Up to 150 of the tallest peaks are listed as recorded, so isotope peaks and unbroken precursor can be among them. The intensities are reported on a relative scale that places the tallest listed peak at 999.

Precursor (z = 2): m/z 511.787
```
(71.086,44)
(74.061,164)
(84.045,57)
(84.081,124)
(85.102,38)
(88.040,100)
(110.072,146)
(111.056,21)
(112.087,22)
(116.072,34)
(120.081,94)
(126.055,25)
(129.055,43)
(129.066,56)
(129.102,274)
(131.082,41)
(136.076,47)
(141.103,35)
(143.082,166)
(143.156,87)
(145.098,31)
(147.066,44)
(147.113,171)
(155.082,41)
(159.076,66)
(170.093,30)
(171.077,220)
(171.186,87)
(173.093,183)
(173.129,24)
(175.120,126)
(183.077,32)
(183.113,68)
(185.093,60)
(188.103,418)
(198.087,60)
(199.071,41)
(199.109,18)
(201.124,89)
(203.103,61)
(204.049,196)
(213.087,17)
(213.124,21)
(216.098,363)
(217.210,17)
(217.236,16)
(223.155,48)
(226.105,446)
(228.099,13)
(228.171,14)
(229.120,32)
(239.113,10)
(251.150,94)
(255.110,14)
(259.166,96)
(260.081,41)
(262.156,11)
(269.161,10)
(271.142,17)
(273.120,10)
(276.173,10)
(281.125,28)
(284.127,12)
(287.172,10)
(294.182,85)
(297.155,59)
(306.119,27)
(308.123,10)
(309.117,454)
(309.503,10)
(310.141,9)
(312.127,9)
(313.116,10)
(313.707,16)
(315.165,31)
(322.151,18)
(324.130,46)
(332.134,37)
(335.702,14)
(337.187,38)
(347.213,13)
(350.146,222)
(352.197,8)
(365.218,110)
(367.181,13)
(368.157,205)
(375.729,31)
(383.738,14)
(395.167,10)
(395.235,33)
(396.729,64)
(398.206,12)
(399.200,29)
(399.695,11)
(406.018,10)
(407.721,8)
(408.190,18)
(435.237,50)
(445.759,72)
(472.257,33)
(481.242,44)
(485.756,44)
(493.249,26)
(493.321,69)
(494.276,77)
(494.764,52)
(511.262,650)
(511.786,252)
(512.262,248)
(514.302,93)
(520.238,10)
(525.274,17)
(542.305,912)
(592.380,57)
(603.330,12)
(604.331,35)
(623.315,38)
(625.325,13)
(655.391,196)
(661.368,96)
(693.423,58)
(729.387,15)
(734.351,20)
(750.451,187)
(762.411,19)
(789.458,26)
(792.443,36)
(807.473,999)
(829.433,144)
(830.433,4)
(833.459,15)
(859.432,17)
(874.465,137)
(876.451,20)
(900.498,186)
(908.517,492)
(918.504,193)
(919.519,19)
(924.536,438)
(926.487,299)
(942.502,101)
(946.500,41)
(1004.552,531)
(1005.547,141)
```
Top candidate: NTGGTVKAFK
Confidence: confident, 99%
Intensity explained: 31%
Backbone bonds with an ion: 9 of 9
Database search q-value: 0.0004
From protein: Polypyrimidine tract-binding protein 2 (PTBP2, Q9UKA9)
Position in protein: 477-486
Protein's organism: Homo sapiens
Neutral mass: 1021.559 Da
Marked peaks:
147.113,y1
294.182,y2
365.218,y3
493.321,y4
592.380,y5
693.423,y6
347.213,y6^2+
750.451,y7
375.729,y7^2+
807.473,y8
908.517,y9
216.098,b2
273.120,b3
729.387,b8
876.451,b9
129.102,y1-H2O
276.173,y2-H2O
789.458,y8-H2O
395.235,y8-H2O^2+
445.759,y9-H2O^2+
198.087,b2-H2O
199.071,b2-NH3
255.110,b3-H2O
312.127,b4-H2O
313.116,b4-NH3
859.432,b9-NH3
188.103,a2
511.786,precursor^2+
315.165,int. GGTV
74.061,T immonium
84.081,K-NH3 immonium
120.081,F immonium

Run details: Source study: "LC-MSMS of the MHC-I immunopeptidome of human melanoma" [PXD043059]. In terms of species, the sample is from Homo sapiens. Experimental condition: extract: MHC class I immunoprecipitated peptides. The peptides under study were measured in the absence of a protease digestion step. Instrument of acquisition: orbitrap.